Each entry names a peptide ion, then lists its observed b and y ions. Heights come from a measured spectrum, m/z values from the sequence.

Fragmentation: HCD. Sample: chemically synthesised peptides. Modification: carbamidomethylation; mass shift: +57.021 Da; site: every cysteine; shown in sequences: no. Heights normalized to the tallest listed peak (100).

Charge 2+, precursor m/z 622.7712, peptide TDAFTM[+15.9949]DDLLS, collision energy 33
106.0499 56 y1
217.0819 66 b2
219.1339 54 y2
288.1190 39 b3
435.1874 23 b4
536.2351 16 b5
683.2705 15 b6
798.2974 18 b7
913.3244 100 b8
1026.4084 16 b9

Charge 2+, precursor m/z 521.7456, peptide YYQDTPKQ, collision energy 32
147.0764 22 y1
275.1714 17 y2
327.1339 27 b2
358.6823 3 y6²⁺
372.2242 100 y3
440.2140 5 y7²⁺
455.1925 5 b3
473.2718 28 y4
588.2988 35 y5
716.3574 68 y6
879.4207 47 y7

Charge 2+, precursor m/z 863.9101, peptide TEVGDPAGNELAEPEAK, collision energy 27
147.1128 3 y1
218.1499 10 y2
231.0975 82 b2
330.1660 18 b3
347.1925 1 y3
387.1874 5 b4
444.2453 65 y4
502.2144 33 b5
573.2878 14 y5
613.3066 57 y12²⁺
644.3250 16 y6
670.3043 9 b7
670.8201 6 y13²⁺
699.3308 4 y14²⁺
727.3257 3 b8
748.8650 28 y15²⁺
757.4091 11 y7
841.3687 2 b9
886.4517 8 y8
970.4113 3 b10
1000.4946 7 y9
1057.5160 25 y10
1083.4952 4 b11
1128.5531 11 y11
1154.5323 4 b12
1225.6060 100 y12
1283.5750 9 b13
1340.6328 8 y13
1397.6543 29 y14
1496.7228 7 y15

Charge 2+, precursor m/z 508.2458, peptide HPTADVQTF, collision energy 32
166.0863 100 y1
235.1190 51 b2
267.1339 57 y2
311.1532 8 b6²⁺
407.2037 3 b4
425.7063 3 b8²⁺
522.2307 51 b5
621.2991 57 b6
749.3577 47 b7
850.4053 12 b8

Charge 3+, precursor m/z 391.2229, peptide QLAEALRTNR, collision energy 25
175.1190 4 y1
273.6590 1 y4²⁺
330.2010 5 y5²⁺
365.7196 37 y6²⁺
390.2096 1 y3
430.2408 32 y7²⁺
465.7594 100 y8²⁺
499.2749 1 b9²⁺
522.3015 9 y9²⁺

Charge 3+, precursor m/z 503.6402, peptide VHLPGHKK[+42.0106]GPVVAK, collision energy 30
147.1128 16 y1
218.1499 16 y2
237.1346 72 b2
317.2183 8 y3
350.2187 39 b3
385.2270 2 b7²⁺
434.7844 13 y8²⁺
513.3395 1 y5
531.8246 8 y10²⁺
547.3169 1 b10²⁺
570.3610 9 y6
580.3510 96 y11²⁺
596.8511 6 b11²⁺
636.8929 100 y12²⁺
641.3518 3 b6
646.3853 5 b12²⁺
681.9039 3 b13²⁺
705.4224 5 y13²⁺
740.4665 10 y7
868.5615 5 y8
1062.6418 1 y10
1159.6946 2 y11

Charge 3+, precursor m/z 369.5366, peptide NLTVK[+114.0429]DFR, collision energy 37
175.1190 20 y1
228.1343 4 b2
322.1874 100 y2
437.2143 28 y3
679.3522 18 y4
778.4206 3 y5
879.4683 1 y6

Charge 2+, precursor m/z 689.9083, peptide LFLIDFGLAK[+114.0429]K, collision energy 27
261.1598 89 b2
374.2438 64 b3
389.2507 14 y2
460.2878 19 y3
487.3279 8 b4
503.2900 4 y8²⁺
559.8320 18 y9²⁺
573.3719 9 y4
602.3548 9 b5
630.3933 41 y5
633.3663 10 y10²⁺
749.4232 3 b6
777.4617 39 y6
806.4447 5 b7
892.4887 100 y7
919.5287 3 b8
990.5659 3 b9
1005.5728 60 y8
1118.6569 44 y9
1265.7252 4 y10

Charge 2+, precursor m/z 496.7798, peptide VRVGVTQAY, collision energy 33
182.0812 100 y1
253.1183 33 y2
256.1768 9 b2
306.6950 10 b6²⁺
355.2452 2 b3
370.7243 5 b7²⁺
406.2429 5 b8²⁺
412.2667 10 b4
511.3351 47 b5
612.3828 31 b6
740.4413 76 b7
811.4785 36 b8